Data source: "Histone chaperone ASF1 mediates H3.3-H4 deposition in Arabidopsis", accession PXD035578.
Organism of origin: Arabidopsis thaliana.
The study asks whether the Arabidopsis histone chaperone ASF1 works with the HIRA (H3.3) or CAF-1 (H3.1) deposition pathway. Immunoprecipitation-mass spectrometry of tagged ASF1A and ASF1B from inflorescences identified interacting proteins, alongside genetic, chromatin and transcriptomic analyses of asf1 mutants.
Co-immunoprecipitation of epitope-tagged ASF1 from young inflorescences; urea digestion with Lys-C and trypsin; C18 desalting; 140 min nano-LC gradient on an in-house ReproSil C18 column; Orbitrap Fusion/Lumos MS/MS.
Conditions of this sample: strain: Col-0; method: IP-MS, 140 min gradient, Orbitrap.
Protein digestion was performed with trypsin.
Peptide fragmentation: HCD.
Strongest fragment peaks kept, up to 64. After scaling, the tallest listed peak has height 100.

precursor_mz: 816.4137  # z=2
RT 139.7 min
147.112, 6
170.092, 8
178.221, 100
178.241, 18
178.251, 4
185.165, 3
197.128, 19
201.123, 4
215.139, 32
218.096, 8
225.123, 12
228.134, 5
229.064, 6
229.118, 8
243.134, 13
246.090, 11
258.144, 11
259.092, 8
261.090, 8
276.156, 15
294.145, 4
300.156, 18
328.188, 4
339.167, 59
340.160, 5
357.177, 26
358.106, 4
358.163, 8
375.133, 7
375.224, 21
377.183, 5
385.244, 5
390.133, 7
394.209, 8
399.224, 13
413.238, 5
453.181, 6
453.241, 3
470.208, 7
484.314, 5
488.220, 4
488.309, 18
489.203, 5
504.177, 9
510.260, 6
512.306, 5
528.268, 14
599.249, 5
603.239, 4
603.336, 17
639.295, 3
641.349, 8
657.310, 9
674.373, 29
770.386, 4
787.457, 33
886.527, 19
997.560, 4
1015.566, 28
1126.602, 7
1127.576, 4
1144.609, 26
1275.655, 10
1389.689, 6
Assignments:
- y1, 147.112
- y2, 276.156
- y3, 375.224
- y4, 488.309
- y5, 603.336
- y6, 674.373
- y7, 787.457
- y8, 886.527
- y9, 1015.566
- y10, 1144.609
- y11, 1275.655
- y12, 1389.689
- b2, 243.134
- b3, 357.177
- b4, 488.220
- y2-H2O, 258.144
- y9-H2O, 997.560
- y10-H2O, 1126.602
- y10-NH3, 1127.576
- b2-H2O, 225.123
- b3-H2O, 339.167
- b4-H2O, 470.208
- b5-H2O, 599.249
- a2, 215.139
- internal-EV-CO, 201.123
- internal-NM-CO, 218.096
- internal-LN, 228.134
- internal-EV, 229.118
- internal-NM, 246.090
- internal-EE, 259.092
- internal-ME, 261.090
- internal-IAD, 300.156
- internal-DIV, 328.188
- internal-EEV, 358.163
- internal-NME, 375.133
- internal-MEE, 390.133
- internal-VIAD, 399.224
- internal-EVIA, 413.238
- internal-MEEV, 489.203
- internal-NMEE, 504.177
Suggested sequence: ELNMEEVIADIVEK
Est. probability: 99%
Molecular formula: C70H118N16O26S | Mass error: +0.3 ppm | Cleavages seen: 12 of 13 | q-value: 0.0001 | Order not fixed by the main ion series: E1-L2